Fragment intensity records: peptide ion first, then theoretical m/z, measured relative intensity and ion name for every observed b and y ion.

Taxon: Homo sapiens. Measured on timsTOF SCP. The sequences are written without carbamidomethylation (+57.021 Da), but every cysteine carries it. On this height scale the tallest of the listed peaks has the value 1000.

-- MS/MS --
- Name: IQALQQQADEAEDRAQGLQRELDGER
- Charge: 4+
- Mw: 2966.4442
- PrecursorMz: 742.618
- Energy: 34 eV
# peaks
242.150	223 b2
313.187	569 b3
361.183	755 y3
426.271	495 b4
554.330	420 b5
682.388	346 b6
881.484	48 b8
886.438	1000 y15 2+
1527.799	48 y13

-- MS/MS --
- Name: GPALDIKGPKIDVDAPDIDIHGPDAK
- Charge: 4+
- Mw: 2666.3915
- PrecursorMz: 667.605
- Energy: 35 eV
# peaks
312.659	729 y6 2+
339.203	407 b4
369.201	593 y7 2+
426.714	858 y8 2+
430.230	173 y4
454.230	580 b5
483.256	796 y9 2+
487.251	401 y5
489.293	1000 b10 2+
545.835	568 b11 2+
567.314	500 b6
589.296	586 y11 2+
603.348	407 b12 2+
624.310	333 y6
624.815	568 y12 2+
682.328	790 y13 2+
695.409	432 b7
710.396	685 b14 2+
737.394	438 y7
752.430	216 b8
789.376	420 y15 2+
851.954	562 b17 2+
852.421	525 y8
958.492	407 y18 2+
965.505	68 y9
966.010	302 b19 2+
977.578	414 b10
1177.585	562 y11

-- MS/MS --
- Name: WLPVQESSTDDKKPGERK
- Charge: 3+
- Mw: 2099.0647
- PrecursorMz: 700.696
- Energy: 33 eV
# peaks
293.669	792 y5 2+
300.171	719 b2
421.764	1000 y7 2+
586.331	622 y5
587.315	415 y10 2+
630.831	437 y11 2+
674.347	422 y12 2+
714.426	607 y6
738.868	659 y13 2+
753.393	526 b6
802.897	696 y14 2+
842.521	496 y7
852.432	933 y15 2+
900.958	978 y16 2+
957.548	629 y8

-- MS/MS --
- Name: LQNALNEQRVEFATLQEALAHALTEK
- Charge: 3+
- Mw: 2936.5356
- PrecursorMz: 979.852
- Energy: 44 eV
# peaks
356.193	440 b3
377.203	589 y3
385.214	539 y7 2+
427.230	674 b4
490.287	631 y4
540.314	752 b5
561.324	454 y5
605.825	589 y11 2+
648.339	397 b11 2+
662.367	738 y12 2+
698.383	532 y6
712.891	1000 y13 2+
769.420	354 y7
783.400	489 b7
807.915	958 b14 2+
821.944	603 y15 2+
882.504	496 y8
953.541	383 y9
993.008	972 b17 2+
1028.526	496 b18 2+
1067.559	681 b9
1082.584	369 y10
1085.069	908 b19 2+
1210.643	582 y11

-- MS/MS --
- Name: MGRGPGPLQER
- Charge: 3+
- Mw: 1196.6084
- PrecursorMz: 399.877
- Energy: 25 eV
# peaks
304.162	258 y2
327.163	272 b7 2+
345.170	395 b3
398.719	272 y7 2+
402.192	428 b4
427.230	302 y8 2+
432.220	572 y3
499.245	275 b5
505.281	344 y9 2+
533.791	371 y10 2+
545.304	680 y4
556.266	1000 b6
642.357	599 y5
653.319	216 b7
699.378	335 y6
796.431	317 y7
853.453	111 y8
894.461	186 b9

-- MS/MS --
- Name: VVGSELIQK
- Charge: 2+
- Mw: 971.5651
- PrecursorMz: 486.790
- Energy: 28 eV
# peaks
256.166	143 b3
275.171	210 y2
388.255	169 y3
501.340	94 y4
585.324	98 b6
630.382	100 y5
698.408	255 b7
717.414	517 y6
774.436	1000 y7
873.504	417 y8